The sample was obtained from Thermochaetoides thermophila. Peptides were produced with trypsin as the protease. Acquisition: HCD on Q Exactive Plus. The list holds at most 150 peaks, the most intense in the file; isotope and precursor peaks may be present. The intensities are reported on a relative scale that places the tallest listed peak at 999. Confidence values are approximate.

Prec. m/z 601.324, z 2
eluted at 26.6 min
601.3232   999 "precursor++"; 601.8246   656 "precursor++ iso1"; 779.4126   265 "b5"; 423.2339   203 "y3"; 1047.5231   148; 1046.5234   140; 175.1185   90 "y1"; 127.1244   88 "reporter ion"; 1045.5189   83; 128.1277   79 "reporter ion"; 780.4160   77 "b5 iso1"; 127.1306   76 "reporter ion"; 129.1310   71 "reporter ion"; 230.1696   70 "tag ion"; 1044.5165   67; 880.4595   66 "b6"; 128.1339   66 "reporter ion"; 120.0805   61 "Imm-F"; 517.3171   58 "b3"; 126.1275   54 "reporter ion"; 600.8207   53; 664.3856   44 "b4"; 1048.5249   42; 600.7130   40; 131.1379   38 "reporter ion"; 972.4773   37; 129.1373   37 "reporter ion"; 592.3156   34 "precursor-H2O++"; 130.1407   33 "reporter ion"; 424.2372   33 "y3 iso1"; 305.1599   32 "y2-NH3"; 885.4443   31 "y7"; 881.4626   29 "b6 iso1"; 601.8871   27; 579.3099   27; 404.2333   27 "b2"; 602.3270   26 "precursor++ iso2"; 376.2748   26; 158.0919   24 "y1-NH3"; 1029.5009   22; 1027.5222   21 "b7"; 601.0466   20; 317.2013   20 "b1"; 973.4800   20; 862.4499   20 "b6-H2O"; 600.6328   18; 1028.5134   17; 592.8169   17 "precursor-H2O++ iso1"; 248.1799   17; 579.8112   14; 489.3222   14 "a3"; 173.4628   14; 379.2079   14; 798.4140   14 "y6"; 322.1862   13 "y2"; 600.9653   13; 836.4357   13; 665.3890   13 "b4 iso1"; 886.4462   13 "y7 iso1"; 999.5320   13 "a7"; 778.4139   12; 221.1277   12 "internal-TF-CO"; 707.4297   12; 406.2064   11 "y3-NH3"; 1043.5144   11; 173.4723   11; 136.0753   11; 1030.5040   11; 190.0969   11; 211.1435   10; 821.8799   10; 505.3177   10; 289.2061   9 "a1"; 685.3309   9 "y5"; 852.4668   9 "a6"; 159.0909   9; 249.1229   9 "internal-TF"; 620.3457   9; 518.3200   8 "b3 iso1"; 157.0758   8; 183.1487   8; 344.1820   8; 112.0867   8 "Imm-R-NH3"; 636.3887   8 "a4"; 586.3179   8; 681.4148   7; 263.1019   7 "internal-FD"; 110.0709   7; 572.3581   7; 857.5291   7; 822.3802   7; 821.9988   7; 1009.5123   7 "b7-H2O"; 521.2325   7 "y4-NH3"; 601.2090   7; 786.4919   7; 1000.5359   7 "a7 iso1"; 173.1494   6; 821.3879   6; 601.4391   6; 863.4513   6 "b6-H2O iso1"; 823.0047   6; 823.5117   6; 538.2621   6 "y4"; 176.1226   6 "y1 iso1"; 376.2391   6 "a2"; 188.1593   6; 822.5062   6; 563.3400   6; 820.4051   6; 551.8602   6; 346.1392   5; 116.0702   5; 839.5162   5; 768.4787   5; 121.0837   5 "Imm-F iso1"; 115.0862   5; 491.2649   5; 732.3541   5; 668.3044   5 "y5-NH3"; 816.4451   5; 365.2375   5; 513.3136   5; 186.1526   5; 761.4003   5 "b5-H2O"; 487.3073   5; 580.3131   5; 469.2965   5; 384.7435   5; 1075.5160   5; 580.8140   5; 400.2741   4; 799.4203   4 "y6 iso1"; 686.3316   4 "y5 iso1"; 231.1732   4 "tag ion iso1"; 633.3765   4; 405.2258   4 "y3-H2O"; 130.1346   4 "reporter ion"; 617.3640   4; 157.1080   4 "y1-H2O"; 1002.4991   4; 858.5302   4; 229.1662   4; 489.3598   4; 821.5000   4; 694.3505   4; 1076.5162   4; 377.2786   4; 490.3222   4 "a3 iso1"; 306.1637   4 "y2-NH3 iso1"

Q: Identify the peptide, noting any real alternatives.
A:
  (tmt)-SSLFDTFR (high)